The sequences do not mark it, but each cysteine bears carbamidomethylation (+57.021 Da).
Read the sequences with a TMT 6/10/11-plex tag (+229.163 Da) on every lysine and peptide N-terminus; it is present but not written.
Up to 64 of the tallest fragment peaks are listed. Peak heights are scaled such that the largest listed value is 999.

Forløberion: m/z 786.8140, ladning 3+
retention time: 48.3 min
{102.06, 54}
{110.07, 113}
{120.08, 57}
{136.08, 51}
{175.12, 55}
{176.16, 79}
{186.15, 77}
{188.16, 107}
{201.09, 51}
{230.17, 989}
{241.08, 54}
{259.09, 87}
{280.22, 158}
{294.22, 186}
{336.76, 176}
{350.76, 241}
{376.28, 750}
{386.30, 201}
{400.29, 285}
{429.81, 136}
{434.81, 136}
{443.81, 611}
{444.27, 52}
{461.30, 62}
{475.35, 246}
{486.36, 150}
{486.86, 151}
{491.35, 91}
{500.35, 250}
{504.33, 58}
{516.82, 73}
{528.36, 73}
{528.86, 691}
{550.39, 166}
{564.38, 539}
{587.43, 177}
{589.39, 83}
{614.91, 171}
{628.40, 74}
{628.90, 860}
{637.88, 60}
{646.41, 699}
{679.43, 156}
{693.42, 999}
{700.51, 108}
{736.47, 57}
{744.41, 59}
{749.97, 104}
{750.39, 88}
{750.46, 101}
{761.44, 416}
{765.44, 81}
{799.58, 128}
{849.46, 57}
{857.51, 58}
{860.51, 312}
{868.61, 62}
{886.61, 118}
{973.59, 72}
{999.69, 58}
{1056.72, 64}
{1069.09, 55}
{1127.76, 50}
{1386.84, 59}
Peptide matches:
- KLVSIGAEEIVDGNVK: 99%
Formula: C97[13C]12H187N22[15N]3O31; Calculated monoisotopic mass: 2357.4138 Da; Bond coverage: 15 of 15; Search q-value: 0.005; Order not shown by the fragments: none
Annotation:
{102.06, 54} imm. E
{110.07, 113} ?
{120.08, 57} ?
{136.08, 51} ?
{175.12, 55} ?
{176.16, 79} ?
{186.15, 77} ?
{188.16, 107} ?
{201.09, 51} int(AE)
{230.17, 989} tag ion
{241.08, 54} int(EE-H2O)
{259.09, 87} int(EE)
{280.22, 158} ?
{294.22, 186} b1 2+
{336.76, 176} ?
{350.76, 241} b2 2+
{376.28, 750} y1
{386.30, 201} ?
{400.29, 285} b3 2+
{429.81, 136} ?
{434.81, 136} b4-H2O 2+
{443.81, 611} b4 2+
{444.27, 52} ?
{461.30, 62} ?
{475.35, 246} y2
{486.36, 150} ?
{486.86, 151} ?
{491.35, 91} b5-H2O 2+
{500.35, 250} b5 2+
{504.33, 58} ?
{516.82, 73} ?
{528.36, 73} ?
{528.86, 691} b6 2+
{550.39, 166} ?
{564.38, 539} b7 2+
{587.43, 177} b1
{589.39, 83} y3
{614.91, 171} ?
{628.40, 74} y4-H2O
{628.90, 860} b8 2+
{637.88, 60} ?
{646.41, 699} y4
{679.43, 156} ?
{693.42, 999} b9 2+
{700.51, 108} b2
{736.47, 57} ?
{744.41, 59} y5-NH3
{749.97, 104} b10 2+
{750.39, 88} ?
{750.46, 101} ?
{761.44, 416} y5
{765.44, 81} ?
{799.58, 128} b3
{849.46, 57} ?
{857.51, 58} ?
{860.51, 312} y6
{868.61, 62} b4-H2O
{886.61, 118} b4
{973.59, 72} y7
{999.69, 58} b5
{1056.72, 64} b6
{1069.09, 55} ?
{1127.76, 50} b7
{1386.84, 59} ?

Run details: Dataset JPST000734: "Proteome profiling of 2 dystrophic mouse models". The biological source of the sample is Mus musculus. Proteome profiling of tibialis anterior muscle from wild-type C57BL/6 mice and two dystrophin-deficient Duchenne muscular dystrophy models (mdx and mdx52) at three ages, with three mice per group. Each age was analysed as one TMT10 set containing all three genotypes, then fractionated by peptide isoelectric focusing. Digestion protease: trypsin. Acquired on Q Exactive with HCD.